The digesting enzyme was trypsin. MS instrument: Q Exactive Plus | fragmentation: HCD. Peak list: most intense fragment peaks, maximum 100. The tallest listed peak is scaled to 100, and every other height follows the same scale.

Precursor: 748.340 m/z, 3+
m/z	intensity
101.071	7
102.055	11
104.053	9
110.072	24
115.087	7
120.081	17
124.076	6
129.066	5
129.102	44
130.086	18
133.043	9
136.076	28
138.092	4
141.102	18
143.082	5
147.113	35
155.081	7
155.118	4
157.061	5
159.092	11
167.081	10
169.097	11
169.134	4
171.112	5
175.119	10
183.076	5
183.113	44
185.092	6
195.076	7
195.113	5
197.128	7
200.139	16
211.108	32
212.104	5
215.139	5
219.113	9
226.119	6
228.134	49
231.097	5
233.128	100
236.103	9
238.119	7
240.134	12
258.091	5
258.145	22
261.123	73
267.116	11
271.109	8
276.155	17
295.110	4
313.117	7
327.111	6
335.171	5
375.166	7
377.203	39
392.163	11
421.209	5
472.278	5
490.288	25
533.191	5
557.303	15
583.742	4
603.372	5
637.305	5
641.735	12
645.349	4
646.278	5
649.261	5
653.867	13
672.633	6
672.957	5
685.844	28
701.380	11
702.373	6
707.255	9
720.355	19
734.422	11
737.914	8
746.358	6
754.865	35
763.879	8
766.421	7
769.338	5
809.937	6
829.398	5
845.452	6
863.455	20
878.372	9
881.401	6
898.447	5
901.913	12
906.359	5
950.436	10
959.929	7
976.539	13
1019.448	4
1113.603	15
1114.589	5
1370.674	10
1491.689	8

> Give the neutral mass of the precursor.
That works out to 2241.998 Da: (m/z − 1.00728) × 3.

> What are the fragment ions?
y1 +K	147.113
y2 +E	276.155
y3 +T	377.203
y4 +L	490.288
y5 +I	603.372
y7 +EM	863.455
y8 +I	976.539
y9 +H	1113.603
y9++	557.303
y11 +PC[Carbamidomethyl]	1370.674
y11++	685.844
y12++ +S[Phospho]	769.338
y14++ +MS	878.372
b2 +IN	228.134
y1-H2O	129.102
y1-NH3	130.086
y2-H2O	258.145
y4-H2O	472.278
y7-H2O	845.452
y12-H3PO4++	720.355
y14-H3PO4++	829.398
b2-NH3	211.108
a2	200.139
internal-NPY	375.166
internal-PYM	392.163
E immonium	102.055
M immonium	104.053
H immonium	110.072
C(cam) immonium	133.043
Y immonium	136.076

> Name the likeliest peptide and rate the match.
INPYMSS[Phospho]PC[Carbamidomethyl]HIEMILTEK, probability 0.99